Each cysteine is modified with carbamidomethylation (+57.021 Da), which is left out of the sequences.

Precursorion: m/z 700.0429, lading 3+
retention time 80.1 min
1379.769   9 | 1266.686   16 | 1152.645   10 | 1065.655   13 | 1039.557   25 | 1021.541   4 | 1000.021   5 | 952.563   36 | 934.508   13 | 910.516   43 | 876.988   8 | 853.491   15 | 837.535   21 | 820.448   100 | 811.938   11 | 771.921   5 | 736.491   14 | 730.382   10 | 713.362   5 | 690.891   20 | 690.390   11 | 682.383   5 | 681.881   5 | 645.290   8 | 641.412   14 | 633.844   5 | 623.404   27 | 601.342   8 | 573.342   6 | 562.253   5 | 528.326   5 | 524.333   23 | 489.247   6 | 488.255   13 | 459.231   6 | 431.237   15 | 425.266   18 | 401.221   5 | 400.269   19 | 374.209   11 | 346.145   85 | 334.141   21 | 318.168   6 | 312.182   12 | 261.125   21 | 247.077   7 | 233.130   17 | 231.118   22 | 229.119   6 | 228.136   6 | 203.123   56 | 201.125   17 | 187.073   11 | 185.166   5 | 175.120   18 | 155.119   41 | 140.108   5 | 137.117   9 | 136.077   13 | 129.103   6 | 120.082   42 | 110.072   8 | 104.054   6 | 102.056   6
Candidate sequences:
1. VMDIPYLNLEGPDLQPKR, 99%
Modified residues: none; Formula: C94H152N24O28S; Calculated mass: 2097.0929 Da; Intensity explained: 65%; Cleavages seen: 15 of 17; Protein match: Poly(A)-specific ribonuclease PARN (PARN, O95453); Protein positions: 427-444; Organism: Homo sapiens; Neutral mass: 2097.107 Da
Labelled peaks:
102.06: immonium E
104.05: immonium M
136.08: immonium Y
175.12: y1
187.07: internal-EG
201.13: internal-DI-CO
203.12: a2
228.14: internal-LN
229.12: internal-DI
231.12: b2
233.13: internal-PY-CO
247.08: internal-MD
261.13: internal-PY
346.15: b3
374.21: internal-IPY
400.27: y3
431.24: a4
459.23: b4
488.26: internal-PYLN
528.33: y4
633.84: y11²⁺
641.41: y5
681.88: y12-NH3²⁺
682.38: y12-NH3²⁺ M+1
690.39: y12²⁺
730.38: internal-PYLNLE
771.92: y13²⁺
811.94: y14-NH3²⁺
820.45: y14²⁺
853.49: y7
876.99: y15²⁺
910.52: y8
934.51: y16²⁺
1000.02: y17²⁺
1021.54: y9-H2O
1039.56: y9
1152.65: y10
1266.69: y11
1379.77: y12

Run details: Source organism: Homo sapiens. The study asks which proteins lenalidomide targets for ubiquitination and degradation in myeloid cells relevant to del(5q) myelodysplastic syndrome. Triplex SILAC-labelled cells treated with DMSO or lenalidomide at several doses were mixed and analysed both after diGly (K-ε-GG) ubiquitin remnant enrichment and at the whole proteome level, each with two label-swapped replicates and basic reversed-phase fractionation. Proteins were proteolysed with trypsin. Peptides were fragmented with HCD.